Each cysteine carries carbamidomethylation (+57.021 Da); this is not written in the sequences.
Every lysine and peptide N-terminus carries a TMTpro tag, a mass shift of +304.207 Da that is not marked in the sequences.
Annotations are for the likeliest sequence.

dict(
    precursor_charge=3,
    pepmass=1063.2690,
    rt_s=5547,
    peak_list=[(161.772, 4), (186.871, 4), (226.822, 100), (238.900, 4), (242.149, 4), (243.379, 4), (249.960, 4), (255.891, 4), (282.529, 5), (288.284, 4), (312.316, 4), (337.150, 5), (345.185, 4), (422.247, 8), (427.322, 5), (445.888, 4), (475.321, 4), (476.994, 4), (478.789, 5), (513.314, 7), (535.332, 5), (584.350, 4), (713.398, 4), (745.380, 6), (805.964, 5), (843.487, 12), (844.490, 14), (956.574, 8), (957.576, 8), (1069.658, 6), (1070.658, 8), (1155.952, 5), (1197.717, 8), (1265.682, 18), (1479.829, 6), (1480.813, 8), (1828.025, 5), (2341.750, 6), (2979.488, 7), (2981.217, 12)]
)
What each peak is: {"y5": 513.314, "y6": 584.350, "y7": 713.398, "y12": 1265.682, "y14": 1479.829, "b2": 475.321, "b6": 843.487, "b7": 956.574, "b8": 1069.658, "b9": 1197.717, "int(AGI)": 242.149, "b7 isotope": 957.576, "b8 isotope": 1070.658}
Top hit: GLGPVDLLQLQNGVTLPLQDVEAPAGIR 90%
Mods: only the fixed ones; Elemental formula: C136[13C]7H240N36[15N]2O43; Precursor error: -2.7 ppm; Matched intensity: 29%; Bonds covered: 10 of 27; Protein match: DUF4382 domain-containing protein (Bd2913, Q6MJ70); Location: 102-129; Taxon: Bdellovibrio bacteriovorus; Order not shown by the fragments: G1-L2, G3-D6, L10-V14, T15-L16, P17-V21, P24-R28

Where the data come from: Sample origin: Bdellovibrio bacteriovorus HD100. Sample details: strain: HD100 and K-12 MG1655; material: cell pellet; genotype: wild type; medium: Ca/HEPES buffer. Proteins were subjected to digestion with trypsin. Mass spectrometer: Orbitrap Fusion Lumos.